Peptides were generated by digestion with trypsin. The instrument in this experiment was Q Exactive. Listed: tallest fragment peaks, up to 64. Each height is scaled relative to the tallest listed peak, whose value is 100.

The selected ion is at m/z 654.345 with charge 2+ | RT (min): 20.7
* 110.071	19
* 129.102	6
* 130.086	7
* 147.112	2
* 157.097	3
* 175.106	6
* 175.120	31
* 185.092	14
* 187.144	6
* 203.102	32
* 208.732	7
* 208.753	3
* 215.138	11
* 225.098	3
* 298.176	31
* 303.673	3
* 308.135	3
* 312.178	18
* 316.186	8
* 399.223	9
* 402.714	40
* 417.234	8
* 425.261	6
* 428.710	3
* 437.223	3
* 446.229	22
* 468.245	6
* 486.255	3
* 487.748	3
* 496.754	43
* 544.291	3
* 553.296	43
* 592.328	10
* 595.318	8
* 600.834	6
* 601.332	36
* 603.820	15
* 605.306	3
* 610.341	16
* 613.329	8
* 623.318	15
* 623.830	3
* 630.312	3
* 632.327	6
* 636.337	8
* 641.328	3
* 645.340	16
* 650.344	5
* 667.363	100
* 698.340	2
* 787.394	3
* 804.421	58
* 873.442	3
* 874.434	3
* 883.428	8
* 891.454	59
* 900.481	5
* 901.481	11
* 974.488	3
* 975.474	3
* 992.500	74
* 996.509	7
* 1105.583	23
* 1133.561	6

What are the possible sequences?
TTITSHGGQIHR (near certain)

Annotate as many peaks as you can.
H immonium 110.071 | a2 175.106 | y1 175.120 | b2-H2O 185.092 | int(TI-CO) 187.144 | b2 203.102 | int(TI) 215.138 | int(SH) 225.098 | b3-H2O 298.176 | y2 312.178 | b3 316.186 | b4-H2O 399.223 | y7++ 402.714 | b4 417.234 | y3 425.261 | y8-H2O++ 437.223 | y8++ 446.229 | b5-H2O 486.255 | y9-H2O++ 487.748 | y9++ 496.754 | y10-H2O++ 544.291 | y10++ 553.296 | y11++ 603.820 | y5 610.341 | a6 613.329 | b6-H2O 623.318 | b6 641.328 | precursor-H2O++ 645.340 | y6 667.363 | b7 698.340 | y7-NH3 787.394 | y7 804.421 | y8-H2O 873.442 | y8-NH3 874.434 | b9 883.428 | y8 891.454 | y9-H2O 974.488 | y9-NH3 975.474 | y9 992.500 | b10 996.509 | y10 1105.583 | b11 1133.561

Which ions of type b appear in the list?
b2, b3, b4, b6, b7, b9, b10 and b11.

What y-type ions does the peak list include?
y1, y2, y3, y5, y6, y7, y8, y9, y10 and y11.